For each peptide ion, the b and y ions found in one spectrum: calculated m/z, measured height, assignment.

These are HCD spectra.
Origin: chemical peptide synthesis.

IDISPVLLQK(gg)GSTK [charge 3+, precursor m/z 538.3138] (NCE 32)
```text
147.11 60 = y1
229.12 470 = b2
248.16 50 = y2
335.19 50 = y3
342.20 50 = b3
381.71 20 = y6^2+
392.21 290 = y4
429.23 80 = b4
438.25 90 = y7^2+
494.79 50 = y8^2+
526.29 80 = b5
544.33 40 = y9^2+
592.85 999 = y10^2+
625.36 210 = b6
634.35 370 = y5
636.37 400 = y11^2+
692.91 30 = y12^2+
738.44 100 = b7
750.43 60 = y13^2+
762.41 470 = y6
875.49 649 = y7
988.58 529 = y8
1087.65 110 = y9
1184.70 220 = y10
1271.73 70 = y11
```

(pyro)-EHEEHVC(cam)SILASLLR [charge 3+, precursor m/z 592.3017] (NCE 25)
```text
175.12 40 = y1
244.66 10 = y4^2+
249.10 120 = b2
280.18 30 = y5^2+
288.20 70 = y2
322.62 30 = b5^2+
336.72 120 = y6^2+
372.16 70 = b6^2+
378.14 40 = b3
393.27 30 = y7^2+
401.29 90 = y3
452.17 260 = b7^2+
488.32 480 = y4
495.69 440 = b8^2+
507.18 20 = b4
516.80 70 = y9^2+
552.23 559 = b9^2+
559.36 999 = y5
566.33 80 = y10^2+
608.77 400 = b10^2+
634.86 30 = y11^2+
672.44 779 = y6
687.81 30 = b12^2+
699.38 40 = y12^2+
743.31 70 = b6
763.90 110 = y13^2+
785.52 70 = y7
872.56 130 = y8
903.34 20 = b7
990.37 120 = b8
1032.59 60 = y9
1103.46 130 = b9
1216.54 10 = b10
```

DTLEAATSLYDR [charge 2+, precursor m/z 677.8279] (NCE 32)
```text
175.12 490 = y1
217.08 290 = b2
290.15 50 = y2
330.17 110 = b3
453.21 110 = y3
459.21 130 = b4
530.25 60 = b5
566.29 110 = y4
601.28 40 = b6
653.33 320 = y5
754.37 589 = y6
825.41 699 = y7
896.45 999 = y8
1025.49 649 = y9
1138.57 100 = y10
```

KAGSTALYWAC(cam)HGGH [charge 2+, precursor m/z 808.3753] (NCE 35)
```text
156.08 999 = y1
200.14 100 = b2
213.10 310 = y2
257.16 90 = b3
270.12 669 = y3
407.18 669 = y4
445.24 60 = b5
516.28 130 = b6
567.21 450 = y5
629.36 120 = b7
638.25 519 = y6
730.84 40 = b14^2+
792.43 130 = b8
824.33 599 = y7
978.50 50 = b9
987.39 470 = y8
1100.47 270 = y9
1171.51 140 = y10
1209.57 50 = b11
1272.56 60 = y11
```

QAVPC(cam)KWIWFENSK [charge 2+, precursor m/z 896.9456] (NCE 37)
```text
147.11 140 = y1
200.10 999 = b2
234.14 290 = y2
299.17 579 = b3
348.19 330 = y3
477.23 220 = y4
624.30 350 = y5
810.38 470 = y6
923.46 190 = y7
1109.54 140 = y8
1237.64 60 = y9
1397.67 60 = y10
1494.72 100 = y11
```

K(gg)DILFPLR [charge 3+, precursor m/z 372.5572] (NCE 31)
```text
175.12 360 = y1
193.13 150 = y3^2+
266.67 30 = y4^2+
288.20 150 = y2
358.17 270 = b2
385.26 999 = y3
471.26 460 = b3
532.32 549 = y4
584.34 180 = b4
645.41 180 = y5
758.49 10 = y6
```

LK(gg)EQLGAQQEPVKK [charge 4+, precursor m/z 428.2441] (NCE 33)
```text
147.11 539 = y1
243.14 170 = b3^2+
275.21 350 = y2
464.27 250 = y8^2+
471.33 999 = y4
485.27 240 = b3
492.78 629 = y9^2+
600.37 370 = y5
613.33 639 = b4
728.43 430 = y6
856.49 150 = y7
984.55 190 = y9
```

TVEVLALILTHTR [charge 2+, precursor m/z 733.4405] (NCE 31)
```text
201.12 490 = b2
330.17 539 = b3
429.23 260 = b4
514.27 200 = y4
613.36 180 = b6
627.36 430 = y5
740.44 400 = y6
853.53 490 = y7
924.56 999 = y8
1037.65 589 = y9
1136.71 230 = y10
1265.76 320 = y11
```

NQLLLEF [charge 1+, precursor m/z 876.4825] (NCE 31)
```text
243.11 939 = b2
356.19 999 = b3
469.28 280 = b4
582.36 40 = b5
```